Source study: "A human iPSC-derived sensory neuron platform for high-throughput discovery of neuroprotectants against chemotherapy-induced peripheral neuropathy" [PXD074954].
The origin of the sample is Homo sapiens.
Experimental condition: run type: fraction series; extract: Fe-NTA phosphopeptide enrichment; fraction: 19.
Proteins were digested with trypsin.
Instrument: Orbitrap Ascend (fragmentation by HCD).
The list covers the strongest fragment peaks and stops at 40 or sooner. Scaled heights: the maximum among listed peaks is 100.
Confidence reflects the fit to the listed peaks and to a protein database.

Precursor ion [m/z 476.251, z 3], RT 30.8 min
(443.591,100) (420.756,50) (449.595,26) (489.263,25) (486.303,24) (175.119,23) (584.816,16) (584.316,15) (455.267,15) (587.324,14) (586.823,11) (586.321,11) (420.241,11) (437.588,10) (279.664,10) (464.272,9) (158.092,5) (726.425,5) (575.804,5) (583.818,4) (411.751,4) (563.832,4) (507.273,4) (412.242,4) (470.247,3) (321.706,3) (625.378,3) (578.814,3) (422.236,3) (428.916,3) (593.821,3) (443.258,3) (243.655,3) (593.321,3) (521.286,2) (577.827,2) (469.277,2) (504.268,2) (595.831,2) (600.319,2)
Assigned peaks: 175.119 [y1], 486.303 [y4], 243.655 [y4++], 321.706 [y5++], 420.756 [y7++], 420.241 [b1], 158.092 [y1-NH3], 469.277 [y4-NH3], 625.378 [y5-NH3], 726.425 [y6-NH3], 411.751 [y7-H2O++], 412.242 [y7-NH3++], 455.267 [y8-H3PO4++], 489.263 [b2-H3PO4], 586.321 [b3-H3PO4], 422.236 [b5-H3PO4++], 521.286 [b7-H3PO4++], 577.827 [b8-H3PO4++], 443.591 [p-H3PO4+++], 470.247 [p-H2O+++]
Peptide call: (+304.21)-DS(+79.97)PTRPTLR [strong, 95%]
Calculated mass: 1425.7302 Da
Share of listed intensity explained: 67%
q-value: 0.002
Source protein: [F-actin]-monooxygenase MICAL3 (MICAL3, Q7RTP6)
Observed mass: 1425.731 Da
Termini: one end was not made by the enzyme
Stretches of unproven order: P3-T4, P6-L8